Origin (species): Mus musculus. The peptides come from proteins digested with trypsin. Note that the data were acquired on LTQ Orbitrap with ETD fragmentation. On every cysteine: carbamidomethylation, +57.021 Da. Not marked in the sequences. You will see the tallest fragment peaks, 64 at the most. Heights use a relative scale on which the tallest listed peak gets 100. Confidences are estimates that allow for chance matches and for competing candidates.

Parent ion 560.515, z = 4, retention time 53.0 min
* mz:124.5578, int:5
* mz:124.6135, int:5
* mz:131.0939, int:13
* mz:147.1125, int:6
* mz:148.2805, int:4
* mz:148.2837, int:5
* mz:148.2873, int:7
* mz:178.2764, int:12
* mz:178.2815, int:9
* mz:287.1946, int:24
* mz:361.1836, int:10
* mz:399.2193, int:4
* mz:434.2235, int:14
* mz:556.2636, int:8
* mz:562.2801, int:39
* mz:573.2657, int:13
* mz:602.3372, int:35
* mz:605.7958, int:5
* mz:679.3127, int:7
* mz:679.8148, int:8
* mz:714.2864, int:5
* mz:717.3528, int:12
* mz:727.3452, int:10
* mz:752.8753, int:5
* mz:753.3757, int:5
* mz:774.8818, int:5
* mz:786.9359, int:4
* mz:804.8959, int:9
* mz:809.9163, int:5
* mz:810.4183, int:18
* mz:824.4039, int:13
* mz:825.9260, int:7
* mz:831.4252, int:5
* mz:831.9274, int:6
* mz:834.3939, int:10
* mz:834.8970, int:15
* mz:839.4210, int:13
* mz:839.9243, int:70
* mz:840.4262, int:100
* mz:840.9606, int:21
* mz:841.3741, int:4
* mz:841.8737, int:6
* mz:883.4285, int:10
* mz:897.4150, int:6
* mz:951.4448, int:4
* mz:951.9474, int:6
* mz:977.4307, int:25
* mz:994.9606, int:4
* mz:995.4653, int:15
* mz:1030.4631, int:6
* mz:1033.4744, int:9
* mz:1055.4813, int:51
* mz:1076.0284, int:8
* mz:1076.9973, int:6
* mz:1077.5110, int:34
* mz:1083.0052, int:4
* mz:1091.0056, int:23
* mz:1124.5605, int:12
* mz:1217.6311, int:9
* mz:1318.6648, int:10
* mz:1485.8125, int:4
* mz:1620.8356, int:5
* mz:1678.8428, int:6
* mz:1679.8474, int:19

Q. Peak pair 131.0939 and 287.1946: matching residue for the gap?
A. The gap is 156.1007, which matches arginine (R), residue mass 156.1011.

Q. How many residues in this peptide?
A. 19 residues.

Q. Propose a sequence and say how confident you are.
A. AYSSFNPVM(+15.99)SDPNRPPCRK
Est. probability: 0.99

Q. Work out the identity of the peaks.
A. 147.1125 y1 | 131.0939 z1 | 287.1946 z2 | 399.2193 z6++ | 562.2801 z9++ | 605.7958 z10++ | 679.3127 z11++ | 834.3939 z14++ | 951.4448 z16++ | 994.9606 z17++ | 573.2657 c5 | 883.4285 c8 | 1030.4631 c9 | 897.4150 c16++ | 977.4307 c17++ | 1055.4813 c18++ | 1124.5605 z9+H | 679.8148 z11++ iso1 | 834.8970 z14++ iso1 | 951.9474 z16++ iso1